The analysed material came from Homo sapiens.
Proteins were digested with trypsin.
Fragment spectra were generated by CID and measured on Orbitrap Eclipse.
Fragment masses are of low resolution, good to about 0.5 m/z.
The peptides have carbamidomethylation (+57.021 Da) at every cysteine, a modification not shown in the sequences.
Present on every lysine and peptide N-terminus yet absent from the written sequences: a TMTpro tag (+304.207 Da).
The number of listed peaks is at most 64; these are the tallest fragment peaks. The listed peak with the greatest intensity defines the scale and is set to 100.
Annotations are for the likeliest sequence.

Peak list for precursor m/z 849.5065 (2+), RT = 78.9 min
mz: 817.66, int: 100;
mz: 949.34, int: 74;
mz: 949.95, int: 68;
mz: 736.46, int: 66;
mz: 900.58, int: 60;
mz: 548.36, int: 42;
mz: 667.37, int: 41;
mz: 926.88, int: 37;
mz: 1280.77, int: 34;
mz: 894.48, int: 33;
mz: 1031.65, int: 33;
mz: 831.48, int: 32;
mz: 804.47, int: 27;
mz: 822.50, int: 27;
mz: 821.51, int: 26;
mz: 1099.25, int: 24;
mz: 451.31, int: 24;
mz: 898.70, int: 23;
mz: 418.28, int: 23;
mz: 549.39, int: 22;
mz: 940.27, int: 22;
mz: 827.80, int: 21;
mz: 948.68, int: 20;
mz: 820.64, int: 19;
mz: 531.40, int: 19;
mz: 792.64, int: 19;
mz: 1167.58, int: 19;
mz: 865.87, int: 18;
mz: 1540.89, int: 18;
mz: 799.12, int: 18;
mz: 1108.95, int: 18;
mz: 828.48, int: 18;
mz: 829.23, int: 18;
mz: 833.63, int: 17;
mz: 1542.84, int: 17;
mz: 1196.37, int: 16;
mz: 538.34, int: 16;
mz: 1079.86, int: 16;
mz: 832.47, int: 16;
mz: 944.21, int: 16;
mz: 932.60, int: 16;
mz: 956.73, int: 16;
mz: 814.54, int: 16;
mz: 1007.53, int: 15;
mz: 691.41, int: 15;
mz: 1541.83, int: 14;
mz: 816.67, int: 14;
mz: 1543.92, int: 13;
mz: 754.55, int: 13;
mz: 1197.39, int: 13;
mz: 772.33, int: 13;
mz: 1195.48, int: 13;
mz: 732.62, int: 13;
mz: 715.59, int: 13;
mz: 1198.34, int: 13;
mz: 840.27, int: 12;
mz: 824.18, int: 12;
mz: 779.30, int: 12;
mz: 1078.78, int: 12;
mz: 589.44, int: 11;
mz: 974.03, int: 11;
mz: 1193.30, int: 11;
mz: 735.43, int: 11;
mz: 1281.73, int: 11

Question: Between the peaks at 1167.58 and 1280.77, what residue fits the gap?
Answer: With a residue mass of 113.08, leucine or isoleucine (L/I) matches the gap of 113.19.

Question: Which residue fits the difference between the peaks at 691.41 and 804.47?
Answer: The match is leucine or isoleucine (L/I): gap 113.06, residue mass 113.08.

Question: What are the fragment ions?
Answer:
667.37,y6
894.48,y9 +GAV
1007.53,y10 +I
1167.58,y11 +C
1280.77,y12 +L
418.28,b1 +I
531.40,b2 +L
691.41,b3 +C
804.47,b4 +I
932.60,b6 +GA
1031.65,b7 +V
1281.73,y12 isotope

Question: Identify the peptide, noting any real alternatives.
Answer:
1. ILCIGAVPGLQPR	firm

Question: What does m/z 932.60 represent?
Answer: The annotation at m/z 932.60 is b6, which stands for the first 6 residues (ILCIGA), charge 1+.